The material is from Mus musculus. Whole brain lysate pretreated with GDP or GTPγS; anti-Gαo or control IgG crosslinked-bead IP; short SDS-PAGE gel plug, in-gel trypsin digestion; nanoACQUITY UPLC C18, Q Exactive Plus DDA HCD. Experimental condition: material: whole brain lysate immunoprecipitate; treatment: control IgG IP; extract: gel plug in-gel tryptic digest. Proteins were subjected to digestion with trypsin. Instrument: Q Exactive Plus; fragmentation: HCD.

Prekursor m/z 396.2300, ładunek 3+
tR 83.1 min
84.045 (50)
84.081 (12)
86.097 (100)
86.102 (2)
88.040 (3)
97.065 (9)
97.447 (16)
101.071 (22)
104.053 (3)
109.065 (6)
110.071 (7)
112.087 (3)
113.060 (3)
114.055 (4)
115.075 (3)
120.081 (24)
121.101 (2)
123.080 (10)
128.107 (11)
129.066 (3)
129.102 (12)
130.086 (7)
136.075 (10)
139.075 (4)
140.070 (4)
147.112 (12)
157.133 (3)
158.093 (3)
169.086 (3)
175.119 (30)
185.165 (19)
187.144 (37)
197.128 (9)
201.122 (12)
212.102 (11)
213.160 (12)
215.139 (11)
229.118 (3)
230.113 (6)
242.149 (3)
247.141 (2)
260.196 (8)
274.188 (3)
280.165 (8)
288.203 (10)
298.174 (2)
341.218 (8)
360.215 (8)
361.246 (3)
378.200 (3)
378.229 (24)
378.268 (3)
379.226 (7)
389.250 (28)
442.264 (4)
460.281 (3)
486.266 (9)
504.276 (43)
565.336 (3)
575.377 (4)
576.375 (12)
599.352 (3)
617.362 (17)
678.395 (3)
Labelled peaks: 175.119 -> y1, 288.203 -> y2, 389.250 -> y3, 504.276 -> y4, 617.362 -> y5, 213.160 -> b2, 341.218 -> b3, 442.264 -> b4, 158.093 -> y1-NH3, 486.266 -> y4-H2O, 599.352 -> y5-H2O, 185.165 -> a2, 84.045 -> Imm-Q-NH3, 86.097 -> Imm-L/I, 88.040 -> Imm-D, 101.071 -> Imm-Q, 112.087 -> Imm-R-NH3
Proposed sequence: VLQTQLDTLR [99%]
Mods: none
Formula: C51H91N15O17
Bond coverage: 8 of 9
Protein match: Tripartite motif-containing protein 3 (Trim3, Q9R1R2)
Protein positions: 233-242
Protein's organism: Mus musculus